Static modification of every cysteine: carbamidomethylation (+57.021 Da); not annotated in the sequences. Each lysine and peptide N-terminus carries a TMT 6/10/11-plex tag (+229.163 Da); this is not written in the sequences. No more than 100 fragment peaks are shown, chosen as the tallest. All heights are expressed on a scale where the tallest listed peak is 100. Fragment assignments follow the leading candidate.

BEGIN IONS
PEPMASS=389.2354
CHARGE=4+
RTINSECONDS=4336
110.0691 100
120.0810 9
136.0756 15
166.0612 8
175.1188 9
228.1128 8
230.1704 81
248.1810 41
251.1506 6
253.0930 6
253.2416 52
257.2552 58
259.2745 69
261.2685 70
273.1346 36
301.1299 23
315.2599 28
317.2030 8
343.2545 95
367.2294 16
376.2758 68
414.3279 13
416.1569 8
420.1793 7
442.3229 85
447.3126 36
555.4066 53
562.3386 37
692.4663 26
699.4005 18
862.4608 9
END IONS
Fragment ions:
110.0691 → imm H
136.0756 → imm Y
230.1704 → intact tag
251.1506 → internal LH
253.0930 → internal HD
273.1346 → internal HY-CO
301.1299 → internal HY
315.2599 → a1
343.2545 → b1
376.2758 → y1
414.3279 → a2
416.1569 → internal YHD
442.3229 → b2
447.3126 → y2
555.4066 → b3
562.3386 → y3
692.4663 → b4
699.4005 → y4
862.4608 → y5
Peptide candidates:
1. LVLHYHDAK [near certain, 99%]
PTMs: only the fixed ones
Formula: C67[13C]8H118N16[15N]2O17
Calculated mass: 1552.9131 Da
Mass error: -0.4 ppm
Intensity explained: 68%
Backbone bonds with an ion: 8 of 8
Precursor neutral mass: 1552.912 Da
Order not shown by the fragments: none

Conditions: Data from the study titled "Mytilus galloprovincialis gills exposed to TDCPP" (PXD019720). Source organism: Mytilus galloprovincialis. Recorded for this sample: run type: fraction series; material: gills; mixed conditions: control, solvent control (acetone) and TDCPP 10 µg/L at 7 and 28 days; extract: high pH reversed-phase peptide fraction; fraction: fraction 8. The protein sample was treated with trypsin for digestion. Instrument: LTQ Orbitrap Elite.